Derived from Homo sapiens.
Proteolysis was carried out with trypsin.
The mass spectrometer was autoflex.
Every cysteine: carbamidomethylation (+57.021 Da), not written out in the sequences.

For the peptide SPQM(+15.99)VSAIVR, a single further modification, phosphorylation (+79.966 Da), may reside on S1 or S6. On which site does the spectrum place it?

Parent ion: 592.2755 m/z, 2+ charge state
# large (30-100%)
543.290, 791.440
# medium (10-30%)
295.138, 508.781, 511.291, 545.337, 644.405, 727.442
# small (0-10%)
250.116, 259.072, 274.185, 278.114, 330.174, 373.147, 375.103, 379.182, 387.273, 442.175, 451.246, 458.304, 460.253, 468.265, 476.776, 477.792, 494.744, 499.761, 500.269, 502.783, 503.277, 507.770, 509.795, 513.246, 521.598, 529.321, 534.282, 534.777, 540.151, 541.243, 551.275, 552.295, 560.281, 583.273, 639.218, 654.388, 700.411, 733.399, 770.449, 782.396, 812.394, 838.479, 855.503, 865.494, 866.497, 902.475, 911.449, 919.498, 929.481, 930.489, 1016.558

The site is S1, and the peptide is written S(+79.97)PQM(+15.99)VSAIVR. The ions y9++ at 508.781, y6 at 644.405 and y7 at 791.440 fit S1 and not S6.

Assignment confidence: near certain, 99%
Fragment annotation: y2 274.19; b3-H3PO4 295.14; b3-H2O 375.10; y3 387.27; b4-H3PO4 442.18; y8-H2O++ 451.25; y4 458.30; y8++ 460.25; y9-CH4SO++ 476.78; y9-NH3++ 500.27; y9++ 508.78; b4 540.15; b5-H3PO4 541.24; prec-H3PO4++ 543.29; y5 545.34; prec-CH4SO++ 560.28; prec-H2O++ 583.27; b5 639.22; y6 644.41; y7-CH4SO 727.44; y7 791.44; b8-H3PO4 812.39; y8-CH4SO 855.50; y8-NH3 902.48; y8 919.50; y9 1016.56